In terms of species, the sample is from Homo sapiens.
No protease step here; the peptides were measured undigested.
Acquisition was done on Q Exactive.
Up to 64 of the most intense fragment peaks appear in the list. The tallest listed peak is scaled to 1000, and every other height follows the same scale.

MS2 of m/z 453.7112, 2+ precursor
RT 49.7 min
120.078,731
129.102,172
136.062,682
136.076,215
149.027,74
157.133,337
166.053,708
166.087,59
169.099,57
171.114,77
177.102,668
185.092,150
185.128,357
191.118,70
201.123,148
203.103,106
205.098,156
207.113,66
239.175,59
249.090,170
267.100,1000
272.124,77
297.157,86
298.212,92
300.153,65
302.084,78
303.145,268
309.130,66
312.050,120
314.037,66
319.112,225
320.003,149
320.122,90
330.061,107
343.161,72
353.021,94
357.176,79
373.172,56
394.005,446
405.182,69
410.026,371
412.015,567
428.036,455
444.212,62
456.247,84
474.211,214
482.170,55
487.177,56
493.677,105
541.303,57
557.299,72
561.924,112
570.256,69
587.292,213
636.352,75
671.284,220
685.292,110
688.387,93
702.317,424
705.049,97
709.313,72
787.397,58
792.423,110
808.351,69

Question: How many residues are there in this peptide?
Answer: 8 residues in total.

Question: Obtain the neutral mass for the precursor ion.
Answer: 905.408 Da, obtained as 2 × (m/z − 1.00728).

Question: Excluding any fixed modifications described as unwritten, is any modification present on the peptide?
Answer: The answer is no.

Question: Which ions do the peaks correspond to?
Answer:
m/z 166.087: y1 +F
m/z 303.145: y2 +H
m/z 474.211: y4 +GN
m/z 587.292: y5 +I
m/z 702.317: y6 +D
m/z 205.098: b2 +GF
m/z 320.122: b3 +D
m/z 570.256: y5-NH3
m/z 685.292: y6-NH3
m/z 177.102: a2

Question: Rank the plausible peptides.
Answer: GFDIGNHF
Certainty: 0.99

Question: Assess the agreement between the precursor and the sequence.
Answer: Against the calculated m/z of 453.7089, the error is +5.2 ppm.